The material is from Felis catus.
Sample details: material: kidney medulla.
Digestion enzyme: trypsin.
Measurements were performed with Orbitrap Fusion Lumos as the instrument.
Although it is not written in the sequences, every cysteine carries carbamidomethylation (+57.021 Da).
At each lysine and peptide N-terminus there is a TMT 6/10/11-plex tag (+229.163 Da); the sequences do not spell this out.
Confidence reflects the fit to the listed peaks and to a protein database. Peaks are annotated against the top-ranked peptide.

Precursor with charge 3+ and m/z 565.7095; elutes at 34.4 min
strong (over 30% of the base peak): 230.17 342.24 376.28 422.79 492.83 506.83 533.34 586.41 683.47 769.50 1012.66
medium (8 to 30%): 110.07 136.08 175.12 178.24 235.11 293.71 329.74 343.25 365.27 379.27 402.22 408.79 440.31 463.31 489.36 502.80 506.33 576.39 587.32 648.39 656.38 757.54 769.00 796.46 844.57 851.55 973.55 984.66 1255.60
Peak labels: 376.28 is y1 +K; 489.36 is y2 +I; 586.41 is y3 +P; 293.71 is y3 2+; 683.47 is y4 +P; 342.24 is y4 2+; 851.55 is y6 +PA; 329.74 is b2 2+ +KA; 757.54 is b3 +V; 379.27 is b3 2+; 844.57 is b4 +S; 422.79 is b4 2+; 1012.66 is b6 +PA; 506.83 is b6 2+; 984.66 is a6; 230.17 is intact tag
Peptide call: KAVSPAPPIK
Posterior probability: 0.99
Mods: only the fixed ones; Calculated mass: 1694.1063 Da; Intensity explained: 61%; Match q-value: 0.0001; Precursor neutral mass: 1694.107 Da